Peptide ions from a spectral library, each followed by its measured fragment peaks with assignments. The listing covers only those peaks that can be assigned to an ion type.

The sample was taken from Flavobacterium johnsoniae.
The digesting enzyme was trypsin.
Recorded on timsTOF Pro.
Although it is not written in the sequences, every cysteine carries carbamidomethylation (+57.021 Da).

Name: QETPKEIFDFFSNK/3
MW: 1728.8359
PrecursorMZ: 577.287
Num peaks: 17
258.105 15 b(2)
341.146 11 b(3)-H2O
348.171 10 b(6)-H2O 2+
348.186 8 y(3)
359.154 14 b(3)
456.247 21 ETPK internal
495.252 93 y(4)
535.765 13 b(9)-H2O 2+
642.326 58 y(5)
686.358 30 y(11) 2+
695.334 8 b(6)-H2O
696.316 32 b(6)-NH3
740.334 7 y(6)-NH3
757.355 84 y(6)
809.404 77 b(7)-NH3
886.413 9 y(7)-H2O
904.418 100 y(7)
Confidence in the match: high, 99%

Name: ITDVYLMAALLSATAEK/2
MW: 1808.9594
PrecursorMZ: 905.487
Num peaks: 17
330.163 7 b(3)
411.221 9 b(4)-H2O
429.235 15 b(4)
448.239 10 y(4)
519.275 6 y(5)
592.296 25 b(5)
606.306 53 y(6)
705.378 9 b(6)
832.483 13 y(8)
836.425 28 b(7)
903.517 35 y(9)
974.546 100 y(10)
1091.594 10 b(10)
1105.591 45 y(11)
1381.742 7 y(13)
1382.750 7 y(13) iso1
1809.966 36 precursor
Confidence in the match: high, 99%

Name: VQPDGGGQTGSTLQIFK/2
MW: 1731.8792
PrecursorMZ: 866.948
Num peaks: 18
228.133 2 b(2)
294.179 1 y(2)
327.131 1 PDGG internal
407.264 2 y(3)
554.251 1 b(6)
647.339 1 y(13) 2+
648.408 1 y(5)
704.855 1 y(14) 2+
739.337 3 b(8)
753.384 59 y(15) 2+
893.504 4 y(8)
994.555 3 y(9)
1293.683 2 y(13)
1487.746 8 y(15)-H2O
1505.761 100 y(15)
1615.812 2 y(16)-H2O
1633.831 3 y(16)
1732.888 33 precursor
Confidence in the match: high, 99%

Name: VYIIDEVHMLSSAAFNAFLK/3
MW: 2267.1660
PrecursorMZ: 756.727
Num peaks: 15
235.144 9 a(2)
263.136 5 b(2)
481.206 4 DEVH internal
497.215 4 EVHM internal
718.863 4 y(13) 2+
719.363 5 y(13) 2+ iso1
739.411 8 y(6)
810.445 20 y(7)
890.444 8 y(16) 2+
968.525 2 y(9)
969.496 3 b(8)
1055.558 6 y(10)
1892.966 33 y(17)
2006.042 100 y(18)
2169.104 20 y(19)
Confidence in the match: high, 99%

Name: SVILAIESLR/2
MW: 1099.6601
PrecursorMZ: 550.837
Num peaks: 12
300.192 4 b(3)
375.230 11 y(3)
401.247 6 y(7) 2+
466.307 4 b(5)-H2O
486.270 4 y(4)-H2O
487.255 11 y(4)-NH3
504.277 23 y(4)
617.363 67 y(5)
671.368 4 y(6)-NH3
688.397 88 y(6)
801.481 100 y(7)
914.570 43 y(8)
Confidence in the match: high, 99%